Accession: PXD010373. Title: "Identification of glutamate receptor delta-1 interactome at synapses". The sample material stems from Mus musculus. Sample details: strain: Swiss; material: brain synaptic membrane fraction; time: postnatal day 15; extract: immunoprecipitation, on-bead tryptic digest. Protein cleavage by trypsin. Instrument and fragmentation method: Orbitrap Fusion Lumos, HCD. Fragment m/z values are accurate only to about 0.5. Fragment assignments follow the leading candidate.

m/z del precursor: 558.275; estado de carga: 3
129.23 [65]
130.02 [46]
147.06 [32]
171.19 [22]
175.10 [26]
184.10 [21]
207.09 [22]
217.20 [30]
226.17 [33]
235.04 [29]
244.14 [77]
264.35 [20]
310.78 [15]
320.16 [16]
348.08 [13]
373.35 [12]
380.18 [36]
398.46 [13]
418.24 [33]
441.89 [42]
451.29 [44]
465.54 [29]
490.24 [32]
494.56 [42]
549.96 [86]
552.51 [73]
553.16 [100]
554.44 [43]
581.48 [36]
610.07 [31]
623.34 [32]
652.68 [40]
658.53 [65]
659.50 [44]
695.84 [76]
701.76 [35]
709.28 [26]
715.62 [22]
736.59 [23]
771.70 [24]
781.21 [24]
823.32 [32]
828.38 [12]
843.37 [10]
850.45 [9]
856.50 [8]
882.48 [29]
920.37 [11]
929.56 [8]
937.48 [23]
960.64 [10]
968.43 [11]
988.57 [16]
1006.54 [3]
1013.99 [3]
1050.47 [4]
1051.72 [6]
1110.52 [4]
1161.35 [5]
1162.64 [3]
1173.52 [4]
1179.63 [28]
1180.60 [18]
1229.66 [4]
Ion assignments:
ion	m/z
a1 or y1-H2O	129.23
y1	147.06
y2-H2O or b3 2+	226.17
y2	244.14
b2	320.16
b3	451.29
p-H2O 3+	552.51
b9-H2O 2+	581.48
y5	623.34
b10 2+	658.53
b5	709.28
b11 2+	715.62
b6	823.32
y7	850.45
b7-NH3	920.37
b7	937.48
b8	1050.47
b9-H2O	1161.35
b9	1179.63
b9 M+1	1180.60
Peptide: RYMEENNLEHIPK
Match confidence: very strong
Formula: C72H113N21O23S
Share of listed intensity explained: 36%
Protein: Oxysterol-binding protein-related protein 6 (Osbpl6, Q8BXR9)
Residues: 909-921
Organism: Mus musculus
Stretches of unproven order: R1-Y2